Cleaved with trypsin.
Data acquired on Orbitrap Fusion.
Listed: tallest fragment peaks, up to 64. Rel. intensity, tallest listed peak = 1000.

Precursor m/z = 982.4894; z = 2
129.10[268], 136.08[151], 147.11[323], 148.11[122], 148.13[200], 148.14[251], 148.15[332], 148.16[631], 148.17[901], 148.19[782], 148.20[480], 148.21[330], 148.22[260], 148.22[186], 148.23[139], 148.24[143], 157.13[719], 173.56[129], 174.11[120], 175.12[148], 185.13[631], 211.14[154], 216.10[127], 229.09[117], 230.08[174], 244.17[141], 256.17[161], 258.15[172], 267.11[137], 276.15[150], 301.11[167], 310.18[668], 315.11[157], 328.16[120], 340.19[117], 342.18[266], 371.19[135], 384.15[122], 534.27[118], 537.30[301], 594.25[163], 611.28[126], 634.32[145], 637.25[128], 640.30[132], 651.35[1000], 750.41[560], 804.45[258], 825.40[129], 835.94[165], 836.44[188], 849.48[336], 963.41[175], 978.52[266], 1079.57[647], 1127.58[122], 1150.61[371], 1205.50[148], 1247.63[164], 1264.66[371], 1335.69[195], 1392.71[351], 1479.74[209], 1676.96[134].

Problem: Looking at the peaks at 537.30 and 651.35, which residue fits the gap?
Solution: The gap comes to 114.05. The residue that fits is asparagine (N), residue mass 114.04.

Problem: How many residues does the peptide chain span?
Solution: Its length is 19 residues.

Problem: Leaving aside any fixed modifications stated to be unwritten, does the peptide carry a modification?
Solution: Nope.

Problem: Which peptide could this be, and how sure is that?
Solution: ALADNSGANATEVVNNIYK
Probability: 0.99

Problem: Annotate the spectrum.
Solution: 147.11 -> y1, 310.18 -> y2, 537.30 -> y4, 651.35 -> y5, 750.41 -> y6, 849.48 -> y7, 978.52 -> y8, 1079.57 -> y9, 1150.61 -> y10, 1264.66 -> y11, 1335.69 -> y12, 1392.71 -> y13, 1479.74 -> y14, 185.13 -> b2, 256.17 -> b3, 371.19 -> b4, 129.10 -> y1-18, 634.32 -> y5-17, 1247.63 -> y11-17, 611.28 -> b7-18, 157.13 -> a2, 216.10 -> internal-SGA, 229.09 -> internal-NN, 230.08 -> internal-DN, 301.11 -> internal-ADN, 328.16 -> internal-VNN, 342.18 -> internal-NNI, 136.08 -> immonium Y

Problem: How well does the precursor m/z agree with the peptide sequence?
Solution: The calculated value is m/z 982.4896, and the resulting error is -0.2 ppm.

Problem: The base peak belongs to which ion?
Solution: The ion observed at m/z 651.35 is y5. It represents the last 5 residues (NNIYK), charge 1+.

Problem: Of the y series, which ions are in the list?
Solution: y1, y2, y4, y5, y6, y7, y8, y9, y10, y11, y12, y13 and y14.

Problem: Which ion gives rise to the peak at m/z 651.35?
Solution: The peak at m/z 651.35 is y5: the last 5 residues (NNIYK), charge 1+.